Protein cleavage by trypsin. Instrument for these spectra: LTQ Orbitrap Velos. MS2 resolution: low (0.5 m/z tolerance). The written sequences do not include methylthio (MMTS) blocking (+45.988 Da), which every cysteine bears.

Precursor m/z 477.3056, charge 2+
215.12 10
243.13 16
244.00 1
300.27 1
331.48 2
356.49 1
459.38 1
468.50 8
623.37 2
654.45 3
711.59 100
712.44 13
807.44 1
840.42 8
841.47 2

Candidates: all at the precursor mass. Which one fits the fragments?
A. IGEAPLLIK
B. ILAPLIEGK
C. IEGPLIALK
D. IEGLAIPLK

C, sequence IEGPLIALK. Per candidate, the matched b and y ions number 6 for A, 2 for B, 9 for C and 7 for D.

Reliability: near certain, 99%
Labelled peaks: {"711.59": "y7", "243.13": "b2", "712.44": "y7 iso1", "215.12": "a2", "468.50": "precursor-18^2", "840.42": "y8", "654.45": "y6", "331.48": "y3", "841.47": "y8 iso1", "623.37": "b6", "807.44": "b8"}